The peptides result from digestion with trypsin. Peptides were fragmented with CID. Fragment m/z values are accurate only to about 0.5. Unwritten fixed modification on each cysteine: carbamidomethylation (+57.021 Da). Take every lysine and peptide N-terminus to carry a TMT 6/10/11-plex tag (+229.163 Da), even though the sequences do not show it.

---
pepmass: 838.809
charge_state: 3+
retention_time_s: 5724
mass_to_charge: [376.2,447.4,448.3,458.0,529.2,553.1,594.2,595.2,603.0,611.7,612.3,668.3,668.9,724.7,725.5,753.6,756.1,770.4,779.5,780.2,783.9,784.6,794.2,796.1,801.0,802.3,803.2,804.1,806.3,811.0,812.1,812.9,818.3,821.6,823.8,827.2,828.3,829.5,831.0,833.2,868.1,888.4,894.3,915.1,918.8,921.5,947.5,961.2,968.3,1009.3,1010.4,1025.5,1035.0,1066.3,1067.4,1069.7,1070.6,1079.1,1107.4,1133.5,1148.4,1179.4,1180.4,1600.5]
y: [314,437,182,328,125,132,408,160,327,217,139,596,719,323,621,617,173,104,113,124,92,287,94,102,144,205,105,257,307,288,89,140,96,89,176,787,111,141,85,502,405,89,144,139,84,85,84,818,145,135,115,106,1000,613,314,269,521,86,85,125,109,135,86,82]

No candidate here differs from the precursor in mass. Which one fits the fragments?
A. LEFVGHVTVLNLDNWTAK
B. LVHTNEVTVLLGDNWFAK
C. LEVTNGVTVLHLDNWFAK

B, sequence LVHTNEVTVLLGDNWFAK.

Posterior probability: 0.99
Ion assignments: b16^2 at 1035.0; b15^2 at 961.2; b12^2 at 753.6; y7 at 1066.3; b10^2 at 668.3; y2 at 447.4; y3 at 594.2; b14^2 at 868.1; b9-H2O^2 at 603.0; b11^2 or y17^3 at 724.7; y1 at 376.2; y7 13C at 1067.4; b13^2 at 811.0; b9^2 at 611.7; y2 13C at 448.3; y3 13C at 595.2; y15^2 at 968.3; y5 at 894.3; y6 at 1009.3; y8 at 1179.4; y4 at 780.2; b16-H2O^2 at 1025.5; b5 at 794.2; y8 13C at 1180.4